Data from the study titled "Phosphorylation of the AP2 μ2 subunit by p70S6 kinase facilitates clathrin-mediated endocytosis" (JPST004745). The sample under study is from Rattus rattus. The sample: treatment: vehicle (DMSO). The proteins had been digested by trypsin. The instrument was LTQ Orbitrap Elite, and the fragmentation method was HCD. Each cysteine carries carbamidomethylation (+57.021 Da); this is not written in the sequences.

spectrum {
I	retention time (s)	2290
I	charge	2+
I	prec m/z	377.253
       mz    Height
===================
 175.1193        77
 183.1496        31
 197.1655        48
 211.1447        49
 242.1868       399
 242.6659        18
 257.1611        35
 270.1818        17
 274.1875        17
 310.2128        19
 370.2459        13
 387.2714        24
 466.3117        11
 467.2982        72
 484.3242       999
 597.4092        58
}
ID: VGILT[Dehydrated]LR
How sure: 45%
Other candidates: LGVLPVR (confidence 30%); VGPLLVR (confidence 10%)
Measured neutral mass: 752.491 Da
What each peak is for the leading candidate: 175.1193 [y1] | 242.1868 [a3] | 242.6659 [y4^2] | 270.1818 [b3] | 310.2128 [int(ILT[Dehydrated])] | 466.3117 [y4-18] | 467.2982 [y4-17] | 484.3242 [y4] | 597.4092 [y5]